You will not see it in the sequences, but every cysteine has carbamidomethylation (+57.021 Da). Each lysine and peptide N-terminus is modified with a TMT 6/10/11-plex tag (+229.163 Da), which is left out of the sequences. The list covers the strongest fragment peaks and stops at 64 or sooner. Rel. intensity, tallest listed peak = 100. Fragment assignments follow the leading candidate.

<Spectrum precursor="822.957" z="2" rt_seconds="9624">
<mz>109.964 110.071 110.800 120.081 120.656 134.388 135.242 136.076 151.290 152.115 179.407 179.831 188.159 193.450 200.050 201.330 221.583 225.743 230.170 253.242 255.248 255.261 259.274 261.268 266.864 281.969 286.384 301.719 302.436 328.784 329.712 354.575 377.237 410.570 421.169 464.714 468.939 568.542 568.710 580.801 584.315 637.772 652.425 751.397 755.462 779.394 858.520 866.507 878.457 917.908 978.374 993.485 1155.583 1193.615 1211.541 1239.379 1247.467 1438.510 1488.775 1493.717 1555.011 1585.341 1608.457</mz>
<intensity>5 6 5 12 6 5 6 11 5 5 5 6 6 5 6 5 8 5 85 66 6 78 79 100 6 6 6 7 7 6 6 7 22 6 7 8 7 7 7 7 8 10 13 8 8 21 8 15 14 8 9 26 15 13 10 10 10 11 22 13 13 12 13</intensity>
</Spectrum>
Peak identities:
* 652.425 = y3 +KIY
* 866.507 = y5 +VD
* 1155.583 = y7 +CE
* 377.237 = b1 +F
* 779.394 = b4 +ICE
* 878.457 = b5 +V
* 993.485 = b6 +D
* 751.397 = a4
* 120.081 = imm F
* 136.076 = imm Y
* 230.170 = intact tag
Sequence: FICEVDKIY, probability 95%
PTMs: only the fixed ones
Monoisotopic mass: 1643.8999 Da
Explained intensity: 26%
Backbone bonds with an ion: 5 of 8
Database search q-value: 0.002
Precursor neutral mass: 1643.899 Da

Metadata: The material is from Mytilus galloprovincialis. Sample conditions: run type: fraction series; material: gills; mixed conditions: control, solvent control (acetone) and TDCPP 10 µg/L at 7 and 28 days; extract: high pH reversed-phase peptide fraction; fraction: fraction 5. The digesting enzyme was trypsin. Instrument | LTQ Orbitrap Elite.